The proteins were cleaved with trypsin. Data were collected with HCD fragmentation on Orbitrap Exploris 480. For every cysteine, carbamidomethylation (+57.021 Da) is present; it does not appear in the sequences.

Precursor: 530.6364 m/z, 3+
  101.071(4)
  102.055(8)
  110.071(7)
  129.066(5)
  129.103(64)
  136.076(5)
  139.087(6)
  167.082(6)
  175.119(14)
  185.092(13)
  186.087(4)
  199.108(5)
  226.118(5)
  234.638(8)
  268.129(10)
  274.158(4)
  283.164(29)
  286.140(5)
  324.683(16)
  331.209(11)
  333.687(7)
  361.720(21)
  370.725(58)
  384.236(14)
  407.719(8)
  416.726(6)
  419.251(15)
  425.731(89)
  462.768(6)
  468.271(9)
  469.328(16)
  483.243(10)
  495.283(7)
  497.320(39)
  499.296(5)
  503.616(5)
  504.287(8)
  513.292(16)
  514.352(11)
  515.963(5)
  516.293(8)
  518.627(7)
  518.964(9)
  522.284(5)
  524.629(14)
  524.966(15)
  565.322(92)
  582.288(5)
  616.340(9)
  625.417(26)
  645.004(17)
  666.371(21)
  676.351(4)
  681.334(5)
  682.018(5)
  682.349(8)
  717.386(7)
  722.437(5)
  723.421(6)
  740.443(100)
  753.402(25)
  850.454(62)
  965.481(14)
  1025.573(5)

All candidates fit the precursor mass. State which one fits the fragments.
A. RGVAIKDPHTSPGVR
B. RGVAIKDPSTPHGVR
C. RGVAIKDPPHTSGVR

It's B: RGVAIKDPSTPHGVR. Ion types: b and y; matched: 15 for A, 22 for B and 14 for C.

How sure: 0.99
Ion assignments: 110.071 (imm(H)), 167.082 (int PS-H2O), 175.119 (y1), 185.092 (int PS), 199.108 (int TP), 234.638 (y4++), 268.129 (int PST-H2O), 283.164 (y5++), 286.140 (int PST), 324.683 (y6-H2O++), 331.209 (y3), 333.687 (y6++), 361.720 (b7-H2O++), 370.725 (b7++), 384.236 (b4), 416.726 (y8-H2O++), 419.251 (b8++), 425.731 (y8++), 462.768 (b9++), 468.271 (y4), 469.328 (a5), 483.243 (y9++), 497.320 (b5), 504.287 (b10-H2O++), 513.292 (b10++), 524.629 (p-H2O+++), 524.966 (p-H2O+++ isotope), 565.322 (y5), 625.417 (b6), 666.371 (y6), 722.437 (b7-H2O), 723.421 (b7-NH3), 740.443 (b7), 753.402 (y7), 850.454 (y8), 965.481 (y9), 1025.573 (b10)